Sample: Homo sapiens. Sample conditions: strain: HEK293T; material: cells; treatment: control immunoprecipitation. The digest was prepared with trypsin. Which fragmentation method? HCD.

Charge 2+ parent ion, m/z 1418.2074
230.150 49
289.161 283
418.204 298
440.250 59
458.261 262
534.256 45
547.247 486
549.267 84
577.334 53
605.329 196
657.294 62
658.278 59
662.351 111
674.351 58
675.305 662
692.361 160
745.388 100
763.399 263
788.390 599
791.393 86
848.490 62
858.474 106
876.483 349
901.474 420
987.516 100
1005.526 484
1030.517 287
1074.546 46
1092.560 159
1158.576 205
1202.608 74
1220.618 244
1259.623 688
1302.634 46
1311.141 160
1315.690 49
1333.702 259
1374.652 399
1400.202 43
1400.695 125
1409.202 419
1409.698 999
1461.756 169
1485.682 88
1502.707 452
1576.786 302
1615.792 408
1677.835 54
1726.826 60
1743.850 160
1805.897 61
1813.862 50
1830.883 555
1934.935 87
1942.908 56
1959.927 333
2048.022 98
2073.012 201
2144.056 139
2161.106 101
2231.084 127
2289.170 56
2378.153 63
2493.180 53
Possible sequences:
#1 LTKDFSALESQLQDTQELLQEENR	confident, 99%
Mods: none
Molecular formula: C120H195N33O46
Mass error: +2.4 ppm
Matched intensity: 96%
Source protein: Myosin-9 (MYH9, P35579)
Position in protein: 1299-1322
Order not fixed by the main ion series: L1-T2, N23-R24
Peak labels: 289.161 [y2], 418.204 [y3], 547.247 [y4], 675.305 [y5], 788.390 [y6], 901.474 [y7], 1030.517 [y8], 1158.576 [y9], 1259.623 [y10], 1374.652 [y11], 1502.707 [y12], 1615.792 [y13], 1743.850 [y14], 1830.883 [y15], 1959.927 [y16], 2073.012 [y17], 2144.056 [y18], 2231.084 [y19], 2378.153 [y20], 2493.180 [y21], 1311.141 [y22^2+], 458.261 [b4], 605.329 [b5], 692.361 [b6], 763.399 [b7], 876.483 [b8], 1005.526 [b9], 1092.560 [b10], 1220.618 [b11], 1333.702 [b12], 1461.756 [b13], 1576.786 [b14], 1677.835 [b15], 1805.897 [b16], 1934.935 [b17], 2048.022 [b18], 2161.106 [b19], 2289.170 [b20], 657.294 [y5-18], 658.278 [y5-17], 1485.682 [y12-17], 1726.826 [y14-17], 1813.862 [y15-17], 1942.908 [y16-17], 1302.634 [y22-17^2+], 440.250 [b4-18], 674.351 [b6-18], 745.388 [b7-18], 858.474 [b8-18], 987.516 [b9-18], 1074.546 [b10-18], 1202.608 [b11-18], 1315.690 [b12-18], 577.334 [a5], 848.490 [a8], 1409.202 [precursor-18^2+], 1409.698 [precursor-17^2+], 230.150 [internal-TK]